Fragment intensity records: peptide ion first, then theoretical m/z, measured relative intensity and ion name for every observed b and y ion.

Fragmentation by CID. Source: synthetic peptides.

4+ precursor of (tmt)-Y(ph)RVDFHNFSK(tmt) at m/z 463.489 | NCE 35
305.692 | 2 = y(3)²⁺; 315.154 | 1 = b(2)²⁺; 336.854 | 1 = y(6)³⁺;
362.713 | 3 = y(4)²⁺; 375.196 | 1 = y(7)³⁺; 376.276 | 30 = y(1);
414.527 | 100 = b(7)³⁺; 422.202 | 28 = b(4)²⁺; 431.243 | 7 = y(5)²⁺;
473.200 | 2 = b(1); 492.561 | 7 = b(9)³⁺; 495.736 | 7 = b(5)²⁺;
504.777 | 9 = y(6)²⁺; 562.290 | 2 = y(7)²⁺; 564.265 | 47 = b(6)²⁺;
610.376 | 11 = y(3); 611.825 | 5 = y(8)²⁺; 621.287 | 24 = b(7)²⁺;
724.419 | 2 = y(4)

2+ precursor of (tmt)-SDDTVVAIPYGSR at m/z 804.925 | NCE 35
317.202 | 5 = b(1); 319.172 | 1 = y(3); 431.743 | 2 = y(8)²⁺;
432.229 | 33 = b(2); 482.236 | 2 = y(4); 547.256 | 96 = b(3);
579.289 | 63 = y(5); 648.304 | 15 = b(4); 692.373 | 14 = y(6);
747.372 | 29 = b(5); 763.410 | 25 = y(7); 846.441 | 27 = b(6);
862.478 | 25 = y(8); 917.478 | 58 = b(7); 961.547 | 12 = y(9);
1030.562 | 61 = b(8); 1062.594 | 100 = y(10); 1177.621 | 35 = y(11);
1290.678 | 1 = b(10); 1292.648 | 6 = y(12); 1434.731 | 4 = b(12)

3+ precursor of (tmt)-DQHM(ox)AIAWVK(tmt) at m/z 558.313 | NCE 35
305.661 | 3 = b(3)²⁺; 331.215 | 1 = y(3)²⁺; 345.197 | 9 = b(1);
376.276 | 35 = y(1); 379.179 | 15 = b(4)²⁺; 414.697 | 41 = b(5)²⁺;
458.795 | 13 = y(6)²⁺; 471.239 | 68 = b(6)²⁺; 473.256 | 7 = b(2);
475.344 | 35 = y(2); 506.758 | 100 = b(7)²⁺; 532.312 | 3 = y(7)²⁺;
599.797 | 30 = b(8)²⁺; 600.842 | 12 = y(8)²⁺; 610.315 | 6 = b(3);
649.332 | 26 = b(9)²⁺; 661.423 | 37 = y(3); 664.871 | 2 = y(9)²⁺;
732.461 | 34 = y(4); 845.545 | 5 = y(5); 916.582 | 3 = y(6);
1012.508 | 1 = b(7)

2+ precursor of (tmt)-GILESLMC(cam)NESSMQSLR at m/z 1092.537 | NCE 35
375.235 | 6 = y(3); 400.276 | 59 = b(2); 469.224 | 3 = y(8)²⁺;
503.294 | 11 = y(4); 513.360 | 46 = b(3); 526.245 | 2 = y(9)²⁺;
606.261 | 11 = y(10)²⁺; 634.334 | 10 = y(5); 642.402 | 100 = b(4);
721.366 | 17 = y(6); 728.323 | 3 = y(12)²⁺; 729.434 | 64 = b(5);
771.839 | 3 = y(13)²⁺; 808.398 | 65 = y(7); 836.360 | 5 = y(14)²⁺;
842.518 | 67 = b(6); 892.902 | 4 = y(15)²⁺; 937.441 | 22 = y(8);
973.559 | 52 = b(7); 1051.484 | 29 = y(9); 1133.590 | 10 = b(8);
1211.514 | 73 = y(10); 1247.633 | 12 = b(9); 1342.555 | 43 = y(11);
1376.675 | 20 = b(10); 1455.639 | 13 = y(12); 1463.707 | 5 = b(11);
1542.671 | 33 = y(13); 1550.739 | 7 = b(12); 1671.714 | 9 = y(14);
1681.780 | 4 = b(13); 1784.798 | 8 = y(15); 1809.838 | 6 = b(14);
1896.870 | 2 = b(15); 1897.882 | 3 = y(16)

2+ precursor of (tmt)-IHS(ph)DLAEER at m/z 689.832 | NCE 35
252.624 | 1 = y(4)²⁺; 304.162 | 53 = y(2); 343.254 | 29 = b(1);
381.673 | 1 = b(4)²⁺; 433.204 | 11 = y(3); 473.733 | 3 = b(6)²⁺;
480.313 | 19 = b(2); 504.241 | 16 = y(4); 518.708 | 2 = y(8)²⁺;
538.255 | 2 = b(7)²⁺; 602.776 | 3 = b(8)²⁺; 617.325 | 100 = y(5);
647.312 | 12 = b(3); 732.352 | 40 = y(6); 762.339 | 38 = b(4);
875.423 | 12 = b(5); 899.351 | 10 = y(7); 946.460 | 9 = b(6);
1036.410 | 9 = y(8); 1075.502 | 26 = b(7); 1204.545 | 10 = b(8)

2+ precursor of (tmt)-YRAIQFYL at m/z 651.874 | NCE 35
295.165 | 10 = y(2); 367.232 | 5 = b(4)²⁺; 393.234 | 2 = b(1);
431.261 | 36 = b(5)²⁺; 442.234 | 1 = y(3); 504.795 | 85 = b(6)²⁺;
549.335 | 5 = b(2); 570.292 | 3 = y(4); 586.327 | 100 = b(7)²⁺;
620.372 | 10 = b(3); 733.456 | 9 = b(4); 861.514 | 23 = b(5);
910.515 | 3 = y(7); 1008.583 | 30 = b(6); 1171.646 | 5 = b(7)

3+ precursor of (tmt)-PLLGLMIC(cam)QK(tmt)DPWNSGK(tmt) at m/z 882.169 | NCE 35
376.276 | 9 = y(1); 433.297 | 4 = y(2); 440.307 | 11 = b(2);
520.329 | 7 = y(3); 553.391 | 15 = b(3); 610.413 | 6 = b(4);
634.372 | 9 = y(4); 695.398 | 6 = y(8)²⁺; 723.497 | 9 = b(5);
759.427 | 5 = y(9)²⁺; 806.988 | 20 = b(10)²⁺; 820.451 | 6 = y(5);
839.443 | 7 = y(10)²⁺; 854.537 | 20 = b(6); 864.501 | 100 = b(11)²⁺;
895.985 | 4 = y(11)²⁺; 913.028 | 2 = b(12)²⁺; 917.504 | 98 = y(6);
961.505 | 7 = y(12)²⁺; 967.621 | 6 = b(7); 1006.067 | 7 = b(13)²⁺;
1018.047 | 2 = y(13)²⁺; 1032.531 | 6 = y(7); 1046.558 | 32 = y(14)²⁺;
1063.089 | 5 = b(14)²⁺; 1103.100 | 10 = y(15)²⁺; 1106.605 | 3 = b(15)²⁺;
1127.652 | 3 = b(8); 1135.115 | 4 = b(16)²⁺; 1159.642 | 5 = y(16)²⁺;
1255.710 | 2 = b(9); 1389.789 | 1 = y(8); 1727.995 | 4 = b(11)

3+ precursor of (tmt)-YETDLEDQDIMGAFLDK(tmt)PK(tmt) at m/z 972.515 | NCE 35
376.276 | 42 = y(1); 393.234 | 5 = b(1); 415.797 | 93 = y(3)²⁺;
473.328 | 77 = y(2); 522.276 | 19 = b(2); 529.852 | 9 = y(5)²⁺;
603.387 | 14 = y(6)²⁺; 623.324 | 9 = b(3); 638.905 | 14 = y(7)²⁺;
667.416 | 30 = y(8)²⁺; 732.936 | 30 = y(9)²⁺; 738.351 | 84 = b(4);
789.478 | 72 = y(10)²⁺; 830.586 | 54 = y(3); 846.992 | 16 = y(11)²⁺;
851.435 | 40 = b(5); 911.021 | 40 = y(12)²⁺; 945.613 | 67 = y(4);
980.477 | 49 = b(6); 1033.056 | 9 = y(14)²⁺; 1058.697 | 28 = y(5);
1089.598 | 56 = y(15)²⁺; 1095.504 | 77 = b(7); 1147.111 | 9 = y(16)²⁺;
1197.635 | 19 = y(17)²⁺; 1205.766 | 37 = y(6); 1222.109 | 100 = b(17)²⁺;
1223.563 | 37 = b(8); 1262.156 | 12 = y(18)²⁺; 1270.635 | 12 = b(18)²⁺;
1276.803 | 9 = y(7); 1333.824 | 40 = y(8); 1338.590 | 72 = b(9);
1451.674 | 19 = b(10); 1464.865 | 19 = y(9); 1577.949 | 2 = y(10);
1582.714 | 14 = b(11); 1639.736 | 5 = b(12); 1692.976 | 2 = y(11);
1710.773 | 7 = b(13); 1857.841 | 2 = b(14)

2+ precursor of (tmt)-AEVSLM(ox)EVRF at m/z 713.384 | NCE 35
421.256 | 83 = y(3); 430.250 | 33 = b(2); 529.318 | 17 = b(3);
616.350 | 17 = b(4); 630.845 | 100 = b(9)²⁺; 729.434 | 17 = b(5);
1005.512 | 50 = b(7)

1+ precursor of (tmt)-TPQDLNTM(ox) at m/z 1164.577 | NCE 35
331.218 | 2 = b(1); 556.329 | 6 = b(3); 671.356 | 100 = b(4);
784.440 | 30 = b(5); 834.366 | 60 = y(7); 898.483 | 35 = b(6);
999.531 | 40 = b(7)

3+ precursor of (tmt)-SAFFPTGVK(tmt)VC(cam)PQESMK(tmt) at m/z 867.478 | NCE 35
317.202 | 11 = b(1); 376.276 | 52 = y(1); 388.239 | 19 = b(2);
474.755 | 11 = y(6)²⁺; 507.316 | 19 = y(2); 535.308 | 37 = b(3);
594.348 | 30 = y(3); 682.376 | 56 = b(4); 697.416 | 59 = b(9)²⁺;
723.391 | 15 = y(4); 746.950 | 59 = b(10)²⁺; 779.429 | 19 = b(5);
782.933 | 26 = y(9)²⁺; 826.965 | 93 = b(11)²⁺; 832.467 | 19 = y(10)²⁺;
875.492 | 4 = b(12)²⁺; 880.477 | 7 = b(6); 911.502 | 7 = y(12)²⁺;
937.498 | 7 = b(7); 939.521 | 11 = b(13)²⁺; 948.502 | 56 = y(6);
960.028 | 100 = y(13)²⁺; 1004.042 | 22 = b(14)²⁺; 1033.563 | 41 = y(14)²⁺;
1036.567 | 15 = b(8); 1047.558 | 15 = b(15)²⁺; 1107.097 | 30 = y(15)²⁺;
1108.533 | 41 = y(7); 1113.079 | 11 = b(16)²⁺; 1142.615 | 22 = y(16)²⁺;
1207.601 | 22 = y(8); 1492.893 | 4 = b(10); 1564.859 | 4 = y(9)

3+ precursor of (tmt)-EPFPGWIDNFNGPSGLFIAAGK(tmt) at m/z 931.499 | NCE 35
288.189 | 2 = y(4)²⁺; 344.731 | 10 = y(5)²⁺; 359.213 | 22 = b(1);
376.276 | 100 = y(1); 418.266 | 5 = y(6)²⁺; 433.297 | 95 = y(2);
456.266 | 14 = b(2); 503.318 | 17 = y(8)²⁺; 504.334 | 58 = y(3);
575.371 | 80 = y(4); 595.361 | 20 = y(10)²⁺; 603.334 | 78 = b(3);
623.871 | 22 = y(11)²⁺; 680.893 | 12 = y(12)²⁺; 688.456 | 51 = y(5);
700.387 | 14 = b(4); 754.427 | 14 = y(13)²⁺; 757.408 | 22 = b(5);
811.449 | 14 = y(14)²⁺; 835.524 | 68 = y(6); 868.962 | 12 = y(15)²⁺;
943.488 | 24 = b(6); 948.608 | 12 = y(7); 1005.629 | 17 = y(8);
1018.544 | 12 = y(17)²⁺; 1047.055 | 15 = y(18)²⁺; 1056.572 | 34 = b(7);
1092.661 | 5 = y(9); 1095.581 | 29 = y(19)²⁺; 1169.115 | 12 = y(20)²⁺;
1171.599 | 29 = b(8); 1189.714 | 22 = y(10); 1246.736 | 20 = y(11);
1285.641 | 22 = b(9); 1360.779 | 12 = y(12); 1432.710 | 17 = b(10);
1546.753 | 27 = b(11); 1603.774 | 20 = b(12); 1957.965 | 2 = b(16)